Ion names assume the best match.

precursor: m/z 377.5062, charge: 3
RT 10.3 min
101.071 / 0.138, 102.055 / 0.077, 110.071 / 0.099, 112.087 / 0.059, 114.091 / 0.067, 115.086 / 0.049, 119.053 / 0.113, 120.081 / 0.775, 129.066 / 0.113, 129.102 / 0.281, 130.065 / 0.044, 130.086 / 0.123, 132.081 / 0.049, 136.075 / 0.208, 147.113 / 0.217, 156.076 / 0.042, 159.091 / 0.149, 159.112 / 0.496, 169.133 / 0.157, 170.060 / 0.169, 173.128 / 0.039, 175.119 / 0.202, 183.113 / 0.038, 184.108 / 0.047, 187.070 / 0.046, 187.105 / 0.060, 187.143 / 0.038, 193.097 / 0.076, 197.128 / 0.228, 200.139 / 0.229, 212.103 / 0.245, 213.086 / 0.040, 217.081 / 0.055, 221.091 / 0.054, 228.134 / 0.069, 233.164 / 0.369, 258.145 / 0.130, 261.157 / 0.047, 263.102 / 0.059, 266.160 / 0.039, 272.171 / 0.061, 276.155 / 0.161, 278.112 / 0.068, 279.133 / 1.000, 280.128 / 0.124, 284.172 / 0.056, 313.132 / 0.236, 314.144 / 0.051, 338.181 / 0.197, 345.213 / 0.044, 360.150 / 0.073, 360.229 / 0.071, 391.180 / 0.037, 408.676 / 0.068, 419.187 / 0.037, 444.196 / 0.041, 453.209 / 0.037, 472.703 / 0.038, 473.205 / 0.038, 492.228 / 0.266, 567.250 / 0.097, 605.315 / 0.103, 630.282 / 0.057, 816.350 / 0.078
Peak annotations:
102.06  imm E
110.07  imm H
129.10  y1-H2O
130.09  y1-NH3
147.11  y1
159.09  imm W
159.11  a2
187.11  b2
266.16  y2-H2O
284.17  y2
408.68  y6++
444.20  y7++
472.70  y8++
473.21  y8++ isotope
630.28  y4
816.35  y6
Candidate: SVGAGEC[Carbamidomethyl]WHK (confidence 99%)
Modifications: carbamidomethylation on C7
Elemental formula: C48H71N15O15S
Precursor mass error: -0.6 ppm
Share of listed intensity explained: 22%
Bonds covered: 6 of 9
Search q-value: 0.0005
Neutral mass: 1129.497 Da
Order not fixed by the main ion series: S1-V2, G5-E6, C7-W8

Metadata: The analysed material came from Arabidopsis thaliana. Anthers at flower stages 12-15 were collected; proteins were immunoprecipitated via the FLAG or GFP tag and analysed by LC-MS/MS on an LTQ instrument. Experimental condition: material: anthers; time: flower stage 12-15; genotype: QQS overexpression (35S:QQS-Flag); extract: anti-FLAG immunoprecipitation. Protein cleavage by trypsin. Measured on LTQ (HCD).